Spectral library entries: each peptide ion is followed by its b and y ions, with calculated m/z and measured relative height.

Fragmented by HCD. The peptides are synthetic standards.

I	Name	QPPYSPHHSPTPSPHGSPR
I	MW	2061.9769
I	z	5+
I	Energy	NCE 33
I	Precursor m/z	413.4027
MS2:
"175.119","17" "y1+"; "277.146","74" "y5++"; "278.812","8" "y8+++"; "325.672","91" "y6++";
"369.188","16" "y7++"; "416.225","100" "y4+"; "417.714","65" "y8++"; "465.229","19" "y13+++";
"516.765","7" "y10++"; "553.284","44" "y5+"; "560.281","13" "y11++"; "650.337","63" "y6+";
"737.369","23" "y7+"; "834.422","35" "y8+"; "1032.522","18" "y10+"
END

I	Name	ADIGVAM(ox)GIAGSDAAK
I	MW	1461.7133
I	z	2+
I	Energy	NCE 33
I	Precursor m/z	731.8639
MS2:
"147.113","54" "y1+"; "187.071","8" "b2+"; "218.150","57" "y2+"; "289.187","100" "y3+";
"300.155","4" "b3+"; "357.177","10" "b4+"; "404.214","73" "y4+"; "548.267","6" "y6+";
"619.305","5" "y7+"; "1007.483","74" "y11+"
END

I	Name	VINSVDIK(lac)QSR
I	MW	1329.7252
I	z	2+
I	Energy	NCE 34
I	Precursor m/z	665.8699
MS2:
"175.119","14" "y1+"; "213.160","26" "b2+"; "262.151","7" "y2+"; "327.203","10" "b3+";
"352.208","1" "y5++"; "390.210","10" "y3+"; "409.722","1" "y6++"; "414.235","6" "b4+";
"459.256","3" "y7++"; "590.326","25" "y4+"; "628.330","1" "b6+"; "703.410","34" "y5+";
"818.437","86" "y6+"; "917.505","31" "y7+"; "1004.537","37" "y8+"; "1118.580","100" "y9+";
"1231.664","4" "y10+"
END

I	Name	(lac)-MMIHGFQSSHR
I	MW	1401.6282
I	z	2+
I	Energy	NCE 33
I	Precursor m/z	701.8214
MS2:
"175.119","20" "y1+"; "312.178","5" "y2+"; "399.210","5" "y3+"; "409.699","1" "y7++";
"478.228","50" "y8++"; "486.242","10" "y4+"; "534.770","6" "y9++"; "614.300","12" "y5+";
"761.369","18" "y6+"; "818.390","100" "y7+"; "955.449","76" "y8+"; "1068.533","11" "y9+"
END

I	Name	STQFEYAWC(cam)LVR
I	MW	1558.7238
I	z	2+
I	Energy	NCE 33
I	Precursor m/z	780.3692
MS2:
"175.119","41" "y1+"; "189.087","11" "b2+"; "274.187","11" "y2+"; "317.146","20" "b3+";
"387.271","12" "y3+"; "464.214","10" "b4+"; "547.302","34" "y4+"; "733.381","51" "y5+";
"756.320","2" "b6+"; "804.419","77" "y6+"; "967.482","100" "y7+"; "1096.524","86" "y8+";
"1243.593","87" "y9+"; "1371.651","11" "y10+"
END

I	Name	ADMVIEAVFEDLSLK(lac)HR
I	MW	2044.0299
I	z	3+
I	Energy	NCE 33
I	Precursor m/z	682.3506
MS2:
"175.119","18" "y1+"; "187.071","18" "b2+"; "312.178","23" "y2+"; "318.112","58" "b3+";
"356.709","1" "y5++"; "417.180","18" "b4+"; "470.764","4" "y7++"; "512.294","24" "y3+";
"530.264","2" "b5+"; "535.285","5" "y8++"; "608.820","26" "y9++"; "625.378","18" "y4+";
"658.354","13" "y10++"; "659.307","1" "b6+"; "693.872","16" "y11++"; "712.410","47" "y5+";
"730.344","1" "b7+"; "758.394","17" "y12++"; "814.936","17" "y13++"; "825.494","38" "y6+";
"864.470","5" "y14++"; "929.990","1" "y15++"; "940.521","50" "y7+"; "1069.564","62" "y8+";
"1216.632","100" "y9+"; "1315.700","22" "y10+"; "1386.738","17" "y11+"; "1515.780","8" "y12+";
"1628.864","1" "y13+"
END

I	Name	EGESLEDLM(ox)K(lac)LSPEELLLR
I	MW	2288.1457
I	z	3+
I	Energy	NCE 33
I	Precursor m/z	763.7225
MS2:
"175.119","10" "y1+"; "187.071","6" "b2+"; "288.203","5" "y2+"; "316.114","4" "b3+";
"401.287","5" "y3+"; "403.146","1" "b4+"; "435.258","22" "y7++"; "478.774","6" "y8++";
"514.371","11" "y4+"; "516.230","2" "b5+"; "610.771","1" "b10++"; "635.374","1" "y10++";
"643.414","18" "y5+"; "645.273","3" "b6+"; "760.300","5" "b7+"; "772.456","13" "y6+";
"869.509","100" "y7+"; "873.384","5" "b8+"; "956.541","89" "y8+"; "1020.419","9" "b9+";
"1069.625","24" "y9+"; "1220.535","5" "b10+"; "1269.741","10" "y10+"; "1333.619","1" "b11+";
"1416.777","1" "y11+"
END

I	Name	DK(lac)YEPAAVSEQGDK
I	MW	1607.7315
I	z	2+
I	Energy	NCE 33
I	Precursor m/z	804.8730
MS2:
"147.113","3" "y1+"; "262.140","2" "y2+"; "316.150","80" "b2+"; "319.161","5" "y3+";
"447.220","11" "y4+"; "479.214","33" "b3+"; "501.249","4" "y10++"; "576.262","7" "y5+";
"608.256","5" "b4+"; "663.294","31" "y6+"; "762.363","16" "y7+"; "833.400","14" "y8+";
"847.383","1" "b7+"; "904.437","7" "y9+"; "1001.490","100" "y10+"; "1130.532","17" "y11+";
"1293.596","22" "y12+"
END

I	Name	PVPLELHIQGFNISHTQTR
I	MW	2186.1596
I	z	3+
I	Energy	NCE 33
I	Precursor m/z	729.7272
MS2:
"175.119","22" "y1+"; "197.128","44" "b2+"; "276.167","3" "y2+"; "294.181","4" "b3+";
"321.670","6" "y5++"; "365.186","8" "y6++"; "404.225","8" "y3+"; "421.728","2" "y7++";
"478.749","2" "y8++"; "505.273","21" "y4+"; "552.283","3" "y9++"; "580.794","7" "y10++";
"642.332","29" "y5+"; "644.823","5" "y11++"; "701.365","15" "y12++"; "729.364","49" "y6+";
"729.909","19" "b13++"; "769.895","46" "y13++"; "826.437","18" "y14++"; "842.448","13" "y7+";
"890.958","17" "y15++"; "947.500","13" "y16++"; "956.491","17" "y8+"; "956.507","17" "b17++";
"996.026","100" "y17++"; "1103.559","12" "y9+"; "1160.581","45" "y10+"; "1231.683","4" "b11+";
"1288.639","57" "y11+"; "1401.723","36" "y12+"; "1538.782","13" "y13+"
END

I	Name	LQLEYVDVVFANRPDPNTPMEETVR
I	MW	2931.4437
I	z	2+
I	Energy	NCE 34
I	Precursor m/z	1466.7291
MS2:
"175.119","11" "y1+"; "242.150","8" "b2+"; "274.187","2" "y2+"; "355.234","3" "b3+";
"375.235","7" "y3+"; "504.278","6" "y4+"; "746.408","2" "b6+"; "861.413","7" "y7+";
"861.435","7" "b7+"; "1036.515","25" "y18++"; "1036.526","25" "b18++"; "1173.557","100" "y10+";
"1225.094","2" "y21++"; "1385.637","7" "y12+"; "1759.901","40" "b15+"
END